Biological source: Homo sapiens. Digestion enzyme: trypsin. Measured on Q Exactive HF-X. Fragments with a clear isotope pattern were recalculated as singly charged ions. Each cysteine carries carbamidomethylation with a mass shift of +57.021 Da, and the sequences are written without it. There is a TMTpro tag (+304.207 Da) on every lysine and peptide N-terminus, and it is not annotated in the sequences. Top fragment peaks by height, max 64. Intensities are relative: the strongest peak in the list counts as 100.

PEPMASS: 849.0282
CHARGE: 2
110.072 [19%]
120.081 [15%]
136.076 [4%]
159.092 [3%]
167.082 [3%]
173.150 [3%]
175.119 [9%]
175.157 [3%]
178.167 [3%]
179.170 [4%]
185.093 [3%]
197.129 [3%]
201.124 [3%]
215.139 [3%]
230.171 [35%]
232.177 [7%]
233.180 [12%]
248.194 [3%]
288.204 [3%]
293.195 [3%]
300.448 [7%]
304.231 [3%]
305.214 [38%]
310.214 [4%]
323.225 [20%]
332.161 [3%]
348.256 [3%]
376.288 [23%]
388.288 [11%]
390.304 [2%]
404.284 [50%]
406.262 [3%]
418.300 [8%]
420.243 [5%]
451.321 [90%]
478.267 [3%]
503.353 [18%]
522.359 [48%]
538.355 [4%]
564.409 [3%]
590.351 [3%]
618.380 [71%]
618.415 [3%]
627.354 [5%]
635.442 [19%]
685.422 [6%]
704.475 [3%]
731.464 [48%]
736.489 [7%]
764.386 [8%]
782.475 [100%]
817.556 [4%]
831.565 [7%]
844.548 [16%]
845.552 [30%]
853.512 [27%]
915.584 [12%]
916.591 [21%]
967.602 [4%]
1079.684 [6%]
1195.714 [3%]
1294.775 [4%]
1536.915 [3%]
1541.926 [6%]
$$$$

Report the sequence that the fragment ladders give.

The precursor appears at m/z 849.0282 with charge 2+; its neutral mass is 1696.042 Da.

y ladder (C-terminus first), start = water + proton (19.018):
y1 451.321: +432.303 = K(+304.21)
y2 522.359: +71.038 = A
y3 685.422: +163.063 = Y
y4 782.475: +97.053 = P
y5 853.512: +71.037 = A
y7 1079.684: +226.172 = a gap consistent with L/I + L/I
The whole peptide (MH+) lies 617.37 above the last y ion, matching residues not identified by this step

b ladder as read from the N-terminus, with a proton (1.007) as the base:
b1 404.284: +403.277 = V with the terminal +304.21
b2 503.353: +99.069 = V
b3 618.380: +115.027 = D
b4 731.464: +113.084 = L/I
b5 844.548: +113.084 = L/I
b6 915.584: +71.036 = A

With a calculated mass of 1696.042 Da, VVDLLAPYAK is the matched peptide. The mass differences alone cannot distinguish L from I.

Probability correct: 0.99
Fragment assignments: 451.32 -> y1; 522.36 -> y2; 685.42 -> y3; 782.48 -> y4; 853.51 -> y5; 1079.68 -> y7; 404.28 -> b1; 503.35 -> b2; 618.38 -> b3; 731.46 -> b4; 844.55 -> b5; 915.58 -> b6; 376.29 -> a1; 332.16 -> internal APY; 136.08 -> imm Y; 305.21 -> intact tag